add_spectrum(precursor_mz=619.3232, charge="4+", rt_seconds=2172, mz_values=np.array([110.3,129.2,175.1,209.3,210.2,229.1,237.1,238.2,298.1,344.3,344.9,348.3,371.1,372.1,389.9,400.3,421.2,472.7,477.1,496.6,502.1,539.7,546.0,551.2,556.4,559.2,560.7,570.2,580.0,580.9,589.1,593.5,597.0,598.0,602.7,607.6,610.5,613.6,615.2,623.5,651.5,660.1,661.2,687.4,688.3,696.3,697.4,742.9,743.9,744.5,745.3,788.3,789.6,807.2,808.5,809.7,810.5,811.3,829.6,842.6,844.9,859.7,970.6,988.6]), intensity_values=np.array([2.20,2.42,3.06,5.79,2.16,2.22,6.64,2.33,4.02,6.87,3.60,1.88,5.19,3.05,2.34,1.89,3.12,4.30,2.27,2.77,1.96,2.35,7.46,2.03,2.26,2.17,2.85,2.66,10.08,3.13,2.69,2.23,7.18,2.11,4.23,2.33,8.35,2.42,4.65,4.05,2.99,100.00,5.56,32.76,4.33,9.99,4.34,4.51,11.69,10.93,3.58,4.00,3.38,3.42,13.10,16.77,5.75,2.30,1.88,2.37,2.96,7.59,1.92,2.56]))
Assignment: unidentified
Precursor neutral mass: 2473.264 Da

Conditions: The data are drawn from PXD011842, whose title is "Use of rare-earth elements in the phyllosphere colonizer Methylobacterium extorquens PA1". The sample originates from Methylorubrum extorquens PA1. Sample conditions: strain: PA1; material: bacterial cells. The enzyme used for digestion was trypsin. Measured on Orbitrap Fusion (HCD). Low-resolution MS/MS; allow 0.5 m/z on fragment masses.